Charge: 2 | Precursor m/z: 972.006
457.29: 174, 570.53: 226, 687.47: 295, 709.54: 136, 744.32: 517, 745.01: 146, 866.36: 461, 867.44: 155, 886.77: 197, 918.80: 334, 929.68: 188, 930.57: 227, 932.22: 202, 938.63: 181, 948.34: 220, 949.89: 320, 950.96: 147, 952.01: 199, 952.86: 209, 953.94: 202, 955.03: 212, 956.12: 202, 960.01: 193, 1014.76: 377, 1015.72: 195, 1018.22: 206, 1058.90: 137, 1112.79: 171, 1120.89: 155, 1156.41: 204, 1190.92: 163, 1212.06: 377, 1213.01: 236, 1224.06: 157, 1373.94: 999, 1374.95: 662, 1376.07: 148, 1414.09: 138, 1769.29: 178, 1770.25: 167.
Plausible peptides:
  (-17.03)-QTPFLPYVQDQLQQVR (0.90)
Mods: cyclisation to pyroglutamate on the N-terminus
Chemical formula: C89H135N23O26
Share of listed intensity explained: 43%
Backbone bonds with an ion: 5 of 15
Order taken from the database: Q1-T2, P3-F4, P6-V8, D10-R16
What each peak is: y11 = 1373.94, y11 isotope = 1374.95, y12²⁺ = 744.32, y14²⁺ = 866.36, y8 = 1014.76, y11²⁺ = 687.47, b5 = 570.53, y7 = 886.77, y8 isotope = 1015.72, b8 = 929.68, b4 = 457.29

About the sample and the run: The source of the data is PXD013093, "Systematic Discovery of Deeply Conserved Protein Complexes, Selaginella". organism=Selaginella moellendorffii. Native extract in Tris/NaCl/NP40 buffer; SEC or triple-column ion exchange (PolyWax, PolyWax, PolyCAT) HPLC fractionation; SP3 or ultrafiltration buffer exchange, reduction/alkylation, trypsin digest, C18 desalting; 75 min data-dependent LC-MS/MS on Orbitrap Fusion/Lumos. Conditions of this sample: run type: fraction series; material: green tissue; extract: native protein extract, size exclusion chromatography; fraction: SEC fraction 05. Proteins were proteolysed with trypsin. Instrument of acquisition: Orbitrap Fusion Lumos. Fragment m/z values are accurate only to about 0.5.